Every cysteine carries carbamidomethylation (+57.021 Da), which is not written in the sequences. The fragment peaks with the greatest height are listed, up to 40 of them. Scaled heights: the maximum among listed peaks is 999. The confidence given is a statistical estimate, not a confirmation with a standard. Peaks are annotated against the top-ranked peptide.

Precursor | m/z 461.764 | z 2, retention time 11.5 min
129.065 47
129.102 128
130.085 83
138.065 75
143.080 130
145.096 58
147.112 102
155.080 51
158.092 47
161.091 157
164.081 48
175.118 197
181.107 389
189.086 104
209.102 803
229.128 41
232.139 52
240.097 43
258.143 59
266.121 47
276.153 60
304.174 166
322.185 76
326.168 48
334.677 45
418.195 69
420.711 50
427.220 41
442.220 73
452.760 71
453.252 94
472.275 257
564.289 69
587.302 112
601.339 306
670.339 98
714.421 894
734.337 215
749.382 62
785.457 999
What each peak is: 175.118 y1 +R | 601.339 y5 | 714.421 y6 +I | 785.457 y7 +A | 209.102 b2 +HA | 322.185 b3 +I | 564.289 b5 +NQ | 158.092 y1-NH3 | 229.128 y2-NH3 | 304.174 b3-H2O | 181.107 a2 | 452.760 precursor-H2O 2+ | 453.252 precursor-NH3 2+
Sequence: HAINQIAR
Match probability: 99%
Competing matches: none
Modified residues: none; Molecular formula: C39H67N15O11; Share of listed intensity explained: 64%; Bond coverage: 5 of 7; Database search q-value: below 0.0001; Taxon: Caenorhabditis elegans; Precursor neutral mass: 921.513 Da

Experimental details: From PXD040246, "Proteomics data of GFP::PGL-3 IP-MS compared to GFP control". The sample is from Caenorhabditis elegans. The sample: material: embryos; treatment: heat stress (26 °C); extract: GFP-Trap immunoprecipitation. Digest: trypsin. Note that the data were acquired on Orbitrap Exploris 480 with HCD fragmentation.